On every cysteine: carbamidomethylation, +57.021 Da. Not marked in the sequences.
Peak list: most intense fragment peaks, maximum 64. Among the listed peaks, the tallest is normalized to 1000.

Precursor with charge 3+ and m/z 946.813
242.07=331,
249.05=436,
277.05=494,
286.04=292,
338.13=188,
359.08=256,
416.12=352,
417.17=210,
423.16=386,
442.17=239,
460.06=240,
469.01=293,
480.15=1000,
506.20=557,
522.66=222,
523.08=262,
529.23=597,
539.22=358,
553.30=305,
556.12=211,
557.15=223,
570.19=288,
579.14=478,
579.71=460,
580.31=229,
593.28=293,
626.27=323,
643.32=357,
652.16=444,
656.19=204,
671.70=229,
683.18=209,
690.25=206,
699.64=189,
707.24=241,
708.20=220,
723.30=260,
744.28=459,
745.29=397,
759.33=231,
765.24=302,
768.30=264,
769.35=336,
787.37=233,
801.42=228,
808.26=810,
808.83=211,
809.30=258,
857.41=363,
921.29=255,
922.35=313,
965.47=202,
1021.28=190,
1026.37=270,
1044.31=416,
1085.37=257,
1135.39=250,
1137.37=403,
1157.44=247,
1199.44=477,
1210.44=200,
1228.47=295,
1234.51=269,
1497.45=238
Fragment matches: y4 (480.15) | y7 (808.26) | b5 (506.20) | b2 (277.05) | y10 (1199.44) | a2 (249.05) | b11 (1044.31) | y3 (423.16) | b8-18 (769.35) | b13 (1228.47) | y5 (593.28) | y20^2 or b11-18 (1026.37) | y8 (921.29) | b12 (1157.44) | y6 (707.24) | b8 (787.37) | a8 (759.33) | b14^2 (671.70) | b11^2 (522.66) | y6-17 (690.25) | b7-18 (656.19)
Sequences that fit: {"FEAGTPAIGEAIALGAAVDYLTNIGM[+15.9949]EK": "near certain, 99%"}
Modified residues: oxidation on M26 | Calculated mass: 2837.4157 Da | Backbone bonds with an ion: 14 of 27 | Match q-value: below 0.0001 | From protein: cysteine desulfurase (Tery_4358, Q10WM4) | Residues: 278-305 | Species: Trichodesmium erythraeum | Observed mass: 2837.417 Da | Order taken from the database: F1-E2, A3-T5, P6-I8, G9-A11, G15-V18, D19-Y20, M26-K28

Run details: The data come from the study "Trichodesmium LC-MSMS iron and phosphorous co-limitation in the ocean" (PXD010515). The sample is from Trichodesmium erythraeum IMS101. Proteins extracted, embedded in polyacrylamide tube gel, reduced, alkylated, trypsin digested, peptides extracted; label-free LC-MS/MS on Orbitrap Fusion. Conditions of this sample: strain: IMS101. Protease: trypsin. Instrument | Orbitrap Fusion. Fragment m/z values are accurate only to about 0.5.